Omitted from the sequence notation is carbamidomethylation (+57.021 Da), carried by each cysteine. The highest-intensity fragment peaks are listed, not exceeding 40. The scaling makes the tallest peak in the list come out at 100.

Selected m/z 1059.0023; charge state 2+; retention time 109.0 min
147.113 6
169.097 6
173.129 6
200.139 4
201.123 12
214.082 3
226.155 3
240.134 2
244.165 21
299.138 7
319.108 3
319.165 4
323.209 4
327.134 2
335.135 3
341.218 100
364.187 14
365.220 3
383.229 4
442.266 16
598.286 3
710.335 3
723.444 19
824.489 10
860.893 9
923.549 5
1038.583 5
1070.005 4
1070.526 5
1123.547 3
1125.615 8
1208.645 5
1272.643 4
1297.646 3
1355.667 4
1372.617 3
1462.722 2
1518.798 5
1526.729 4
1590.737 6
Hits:
1. SLYYGNM(ox)M(ox)SDVTPALTPPK [very strong, 99%]
Mass error: +2.1 ppm
Explained intensity: 81%
Observed mass: 2115.990 Da
Annotation:
ion	m/z
y1	147.11
int(PA)	169.10
a2	173.13
b2	201.12
y2-H2O	226.16
y2	244.17
int(YY-CO)	299.14
int(GNM(ox))	319.11
y3-H2O	323.21
int(YY)	327.13
int(YGN)	335.14
y3	341.22
b3	364.19
int(TPAL)	383.23
y4	442.27
y7	723.44
y8	824.49
y9	923.55
y10	1038.58
y11	1125.62
y12-CH4SO	1208.65
y12	1272.64
y15	1590.74

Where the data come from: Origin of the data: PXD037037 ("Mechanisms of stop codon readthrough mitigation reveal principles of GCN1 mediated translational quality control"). The study covers Caenorhabditis elegans and Homo sapiens. Protein cleavage by trypsin. The mass spectrometer used was Q Exactive HF, with HCD as the fragmentation method.